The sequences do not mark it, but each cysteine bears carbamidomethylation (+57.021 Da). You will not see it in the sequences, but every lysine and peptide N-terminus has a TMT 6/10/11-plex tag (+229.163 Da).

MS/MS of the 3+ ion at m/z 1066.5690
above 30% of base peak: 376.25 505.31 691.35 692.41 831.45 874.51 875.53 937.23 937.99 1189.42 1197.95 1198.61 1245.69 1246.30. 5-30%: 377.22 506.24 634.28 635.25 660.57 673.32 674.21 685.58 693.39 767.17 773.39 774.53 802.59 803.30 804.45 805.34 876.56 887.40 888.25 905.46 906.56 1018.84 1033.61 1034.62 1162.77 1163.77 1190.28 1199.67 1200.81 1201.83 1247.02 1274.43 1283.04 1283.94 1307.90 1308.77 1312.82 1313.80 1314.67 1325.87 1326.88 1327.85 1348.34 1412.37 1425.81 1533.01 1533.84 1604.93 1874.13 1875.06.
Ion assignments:
- 376.25: y1+ +K
- 505.31: y2+ +E
- 634.28: y3+ +E
- 691.35: y4+ +G
- 804.45: y5+ +L
- 905.46: y6+ +T
- 1033.61: y7+ +Q
- 1162.77: y19++
- 773.39: b5+
- 874.51: b6+ +T
- 1312.82: b10+
- 685.58: b11++ +G
- 767.17: b12++ +Y
- 802.59: b13++ +A
- 937.23: b16++ +GLV
- 1018.84: b17++ +Y
- 1197.95: b20++ +EQT
- 1283.04: b22++ +LG
- 673.32: y4-H2O+
- 887.40: b15++ or y6-H2O+
- 377.22: y1+ iso1
- 506.24: y2+ iso1
- 692.41: y4+ iso1
- 774.53: b5+ iso1
- 805.34: y5+ iso1
- 875.53: b6+ iso1
- 906.56: y6+ iso1
- 1034.62: y7+ iso1
- 1313.80: b10+ iso1
Likeliest peptide: SVDELTPEVLGYAGLVYEQTLGEEK
Est. probability: 0.99
PTMs: only the fixed ones | Calculated monoisotopic mass: 3196.6797 Da | Error: +1.7 ppm | Cleavages seen: 15 of 24 | Taxon: Paratrimastix pyriformis | Measured neutral mass: 3196.685 Da | Specificity: one end was not made by the enzyme | Order not fixed by the main ion series: S1-L5, P7-L10, G14-V16

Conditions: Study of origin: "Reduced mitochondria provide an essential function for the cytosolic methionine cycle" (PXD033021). The sample was prepared from Paratrimastix pyriformis. The sample: material: cells; tmt channels: differential centrifugation subcellular fractions (LOPIT). enzyme=trypsin. Fragmentation was carried out by CID, with Orbitrap Fusion as the instrument. The fragment scans are low resolution (about ±0.5 m/z).